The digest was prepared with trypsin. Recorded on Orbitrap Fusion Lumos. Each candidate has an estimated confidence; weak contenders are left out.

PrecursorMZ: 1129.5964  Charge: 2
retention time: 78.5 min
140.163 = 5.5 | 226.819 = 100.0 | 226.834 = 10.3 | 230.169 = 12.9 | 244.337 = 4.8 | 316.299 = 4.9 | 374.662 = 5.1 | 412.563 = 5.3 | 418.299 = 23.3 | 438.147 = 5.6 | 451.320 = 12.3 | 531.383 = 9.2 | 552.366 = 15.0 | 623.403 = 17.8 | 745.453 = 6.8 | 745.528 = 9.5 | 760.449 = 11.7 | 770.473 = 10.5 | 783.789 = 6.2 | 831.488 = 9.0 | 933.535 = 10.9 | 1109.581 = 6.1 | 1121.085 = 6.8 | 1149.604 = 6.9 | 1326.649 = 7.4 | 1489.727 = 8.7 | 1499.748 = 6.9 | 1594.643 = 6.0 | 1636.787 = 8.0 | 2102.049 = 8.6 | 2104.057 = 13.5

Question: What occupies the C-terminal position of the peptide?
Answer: That is lysine (K).

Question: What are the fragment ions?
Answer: 451.320: y1 | 552.366: y2 | 623.403: y3 | 770.473: y4 | 933.535: y5 | 1149.604: y7 | 418.299: b1 | 531.383: b2 | 760.449: b4 | 831.488: b5 | 1109.581: b7 | 1121.085: prec-NH3++

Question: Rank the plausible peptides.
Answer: [TMTpro]-LINDAYDSEYFATK[TMTpro]
ID confidence: 0.99

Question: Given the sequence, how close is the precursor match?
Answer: theoretical_mz=1129.5955; error=+0.8 ppm.

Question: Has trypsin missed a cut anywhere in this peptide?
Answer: None were missed.

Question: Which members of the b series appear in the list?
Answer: b1, b2, b4, b5 and b7.

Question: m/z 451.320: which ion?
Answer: mz=451.320; ion=y1; description=the last residue (K), charge 1+